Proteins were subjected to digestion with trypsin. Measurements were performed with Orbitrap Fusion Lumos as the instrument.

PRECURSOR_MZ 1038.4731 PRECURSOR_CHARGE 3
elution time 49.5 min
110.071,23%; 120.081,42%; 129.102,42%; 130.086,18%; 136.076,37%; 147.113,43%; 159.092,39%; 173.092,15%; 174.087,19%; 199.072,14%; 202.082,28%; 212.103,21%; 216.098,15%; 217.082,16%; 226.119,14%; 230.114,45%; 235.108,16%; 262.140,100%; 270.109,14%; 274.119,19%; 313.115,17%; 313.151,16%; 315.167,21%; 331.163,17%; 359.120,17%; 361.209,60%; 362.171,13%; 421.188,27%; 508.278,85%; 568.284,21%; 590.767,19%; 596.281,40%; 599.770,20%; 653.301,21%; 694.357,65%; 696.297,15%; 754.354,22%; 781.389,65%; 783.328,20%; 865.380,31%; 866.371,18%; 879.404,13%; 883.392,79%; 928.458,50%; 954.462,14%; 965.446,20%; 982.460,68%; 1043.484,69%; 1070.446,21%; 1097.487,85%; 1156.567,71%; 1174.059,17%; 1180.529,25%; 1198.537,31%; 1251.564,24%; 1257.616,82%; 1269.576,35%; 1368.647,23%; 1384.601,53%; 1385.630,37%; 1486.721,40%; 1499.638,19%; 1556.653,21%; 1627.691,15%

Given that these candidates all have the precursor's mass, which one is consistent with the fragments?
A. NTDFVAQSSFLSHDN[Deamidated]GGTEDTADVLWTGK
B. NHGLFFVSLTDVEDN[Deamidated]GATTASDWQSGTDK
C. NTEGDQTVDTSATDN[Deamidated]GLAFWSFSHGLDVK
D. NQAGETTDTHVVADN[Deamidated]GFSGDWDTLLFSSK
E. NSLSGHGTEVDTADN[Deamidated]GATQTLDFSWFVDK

E; NSLSGHGTEVDTADN[Deamidated]GATQTLDFSWFVDK. Per candidate, the matched b and y ions number 3 for A, 3 for B, 3 for C, 1 for D and 27 for E.

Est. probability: 0.90
Fragment ions:
110.071 imm. H
120.081 imm. F
129.102 y1-H2O+
130.086 y1-NH3+
147.113 y1+
159.092 imm. W
173.092 internal-TA
174.087 a2+
199.072 internal-DT-H2O
202.082 b2+
212.103 internal-TQ-H2O
217.082 internal-DT
230.114 internal-TQ
235.108 internal-FS
262.140 y2+
274.119 internal-SW
313.151 internal-TQT-H2O
315.167 b3+
331.163 internal-TQT
359.120 internal-ADN[Deamidated]G
361.209 y3+
362.171 internal-FVD
421.188 internal-FSW
508.278 y4+
568.284 a6+
590.767 b12-H2O++
596.281 b6+
599.770 b12++
653.301 b7+
694.357 y5+
754.354 b8+
781.389 y6+
865.380 b9-H2O+
866.371 b9-NH3+
883.392 b9+
928.458 y7+
954.462 a10+
982.460 b10+
1043.484 y8+
1097.487 b11+
1156.567 y9+
1180.529 y21++
1198.537 b12+
1251.564 b13-H2O+
1257.616 y10+
1269.576 b13+
1368.647 y11-NH3+
1384.601 b14+
1486.721 y12+
1499.638 b15+
1556.653 b16+
1627.691 b17+